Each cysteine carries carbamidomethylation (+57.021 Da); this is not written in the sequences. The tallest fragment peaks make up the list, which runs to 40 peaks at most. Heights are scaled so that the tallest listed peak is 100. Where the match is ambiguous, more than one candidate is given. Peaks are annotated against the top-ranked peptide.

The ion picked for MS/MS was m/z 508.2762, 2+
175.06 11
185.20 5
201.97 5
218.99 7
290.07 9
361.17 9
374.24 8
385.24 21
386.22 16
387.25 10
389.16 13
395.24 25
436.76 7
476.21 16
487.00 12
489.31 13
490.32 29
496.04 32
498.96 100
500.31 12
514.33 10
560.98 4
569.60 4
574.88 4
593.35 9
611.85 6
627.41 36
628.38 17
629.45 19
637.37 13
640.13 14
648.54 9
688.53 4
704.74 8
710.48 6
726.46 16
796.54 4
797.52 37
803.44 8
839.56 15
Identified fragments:
* 185.20 = y1
* 218.99 = b2
* 290.07 = b3
* 361.17 = a4
* 385.24 = y3
* 389.16 = b4
* 498.96 = parent-H2O 2+
* 514.33 = y4
* 627.41 = y5
* 628.38 = y5 isotope
* 726.46 = y6
* 797.52 = y7
* 803.44 = a8
Candidates:
1. AM[Oxidation]AVLESLR[Label:13C(6)15N(4)] (99%)
Explained intensity: 48%
Measured neutral mass: 1014.538 Da
Order not shown by the fragments: A1-M2, S7-L8

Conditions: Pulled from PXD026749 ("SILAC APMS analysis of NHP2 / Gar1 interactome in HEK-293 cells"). The sample material stems from Homo sapiens. The sample: strain: HEK293 Flp-In T-REx; material: GFP-Trap immunoprecipitate from whole-cell extract; treatment: doxycycline induction of GFP-tagged bait; time: 3 h induction; extract: SDS-PAGE gel slices, in-gel trypsin digest; mixed silac conditions: parental control cells (light), GFP-NHP2 (medium), GFP-GAR1 (heavy). Protein cleavage by trypsin. Source instrument: LTQ Orbitrap Elite. Fragments were measured at unit resolution, so match them within 0.5 m/z.